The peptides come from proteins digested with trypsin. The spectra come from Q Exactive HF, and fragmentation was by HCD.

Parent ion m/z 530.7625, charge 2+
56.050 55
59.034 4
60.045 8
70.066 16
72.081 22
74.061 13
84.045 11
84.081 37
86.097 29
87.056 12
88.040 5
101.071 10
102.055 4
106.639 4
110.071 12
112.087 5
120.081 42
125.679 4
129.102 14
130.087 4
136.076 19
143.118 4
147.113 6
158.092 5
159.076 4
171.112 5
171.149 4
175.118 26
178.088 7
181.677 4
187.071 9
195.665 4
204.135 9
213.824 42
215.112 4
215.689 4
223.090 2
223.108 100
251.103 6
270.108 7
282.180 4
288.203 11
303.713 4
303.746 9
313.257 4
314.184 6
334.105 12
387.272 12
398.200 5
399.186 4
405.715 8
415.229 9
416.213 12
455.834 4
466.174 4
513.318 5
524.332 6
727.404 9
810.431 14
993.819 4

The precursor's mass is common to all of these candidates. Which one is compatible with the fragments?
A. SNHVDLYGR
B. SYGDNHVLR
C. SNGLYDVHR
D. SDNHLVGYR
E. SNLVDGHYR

(B)
Matched ions (b and y): 1 for A, 6 for B, 1 for C, 1 for D and 1 for E.

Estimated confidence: secure, 99%
Fragment annotation: {"175.118": "y1", "288.203": "y2", "387.272": "y3", "524.332": "y4", "405.715": "y7²⁺", "251.103": "b2", "158.092": "y1-NH3", "60.045": "a1", "223.108": "a2", "72.081": "V immonium", "86.097": "L/I immonium", "87.056": "N immonium", "88.040": "D immonium", "110.071": "H immonium", "112.087": "R-NH3 immonium", "136.076": "Y immonium"}